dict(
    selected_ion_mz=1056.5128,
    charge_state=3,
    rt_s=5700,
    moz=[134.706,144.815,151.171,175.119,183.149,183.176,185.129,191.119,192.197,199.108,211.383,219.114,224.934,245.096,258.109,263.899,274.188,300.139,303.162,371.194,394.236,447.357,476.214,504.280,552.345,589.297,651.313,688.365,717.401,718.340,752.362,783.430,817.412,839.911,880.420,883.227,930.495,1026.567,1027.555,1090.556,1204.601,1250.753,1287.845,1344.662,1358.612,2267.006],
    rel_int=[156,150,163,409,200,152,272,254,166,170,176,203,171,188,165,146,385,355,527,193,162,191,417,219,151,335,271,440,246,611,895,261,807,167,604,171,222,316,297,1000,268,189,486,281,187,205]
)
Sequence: AFADALEVIPMALSENSGM[Oxidation]NPIQTM[Oxidation]TEVR
Estimated probability: 70%
Other contenders: AFADALEVIPM[Oxidation]ALSENSGMNPIQTM[Oxidation]TEVR - 25%
The peaks do not settle the modification site.
Source protein: T-complex protein 1 subunit epsilon (CCT5, P48643); Protein positions: 450-478; Taxon: Homo sapiens; Measured neutral mass: 3166.517 Da
Peak assignments for the first candidate:
175.119: y1
185.129: internal-AL
191.119: a2
219.114: b2
258.109: internal-ADA
274.188: y2
300.139: internal-PMA
371.194: internal-ADAL
476.214: b5
504.280: y4
589.297: b6
651.313: y5
688.365: y6-CH4SO
718.340: b7
752.362: y6
817.412: b8
880.420: y7
930.495: b9
1027.555: b10
1090.556: y9
1204.601: y10
1344.662: y12-CH4SO

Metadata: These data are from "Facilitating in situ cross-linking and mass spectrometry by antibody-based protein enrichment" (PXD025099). The sample analysed here came from Homo sapiens. Recorded for this sample: material: cells; treatment: in situ cross-linking with DSS; extract: anti-CCT antibody immunoprecipitation. The proteins had been digested by trypsin. The spectra come from Q Exactive HF, and fragmentation was by HCD.